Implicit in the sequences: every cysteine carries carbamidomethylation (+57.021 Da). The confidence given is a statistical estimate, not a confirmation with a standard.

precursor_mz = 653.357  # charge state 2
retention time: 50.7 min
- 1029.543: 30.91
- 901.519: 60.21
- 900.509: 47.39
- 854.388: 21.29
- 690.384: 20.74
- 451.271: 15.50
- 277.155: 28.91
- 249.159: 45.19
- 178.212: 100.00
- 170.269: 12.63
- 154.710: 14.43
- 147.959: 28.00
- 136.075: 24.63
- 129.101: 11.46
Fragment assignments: 690.384 is y5 | 900.509 is y7 | 1029.543 is y8 | 277.155 is b2 | 129.101 is y1-18 | 249.159 is a2 | 136.075 is Imm-Y
Hits: {"IYEPLDVK[GG]SK": "85%", "other": "15%"}
PTMs: a diglycine remnant of ubiquitin on K8 | Chemical formula: C59H96N14O19 | Theoretical neutral mass: 1304.6976 Da | Intensity explained: 45% | Backbone bonds with an ion: 3 of 9 | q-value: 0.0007 | Protein match: Cytosolic phospholipase A2 (PLA2G4A, P47712) | Species: Homo sapiens | Measured neutral mass: 1304.699 Da | Order taken from the database: I1-Y2, P4-L5, D6-K10

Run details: The sample derives from Homo sapiens. The digestion used trypsin. Instrument: Orbitrap Fusion Lumos; fragmentation: HCD.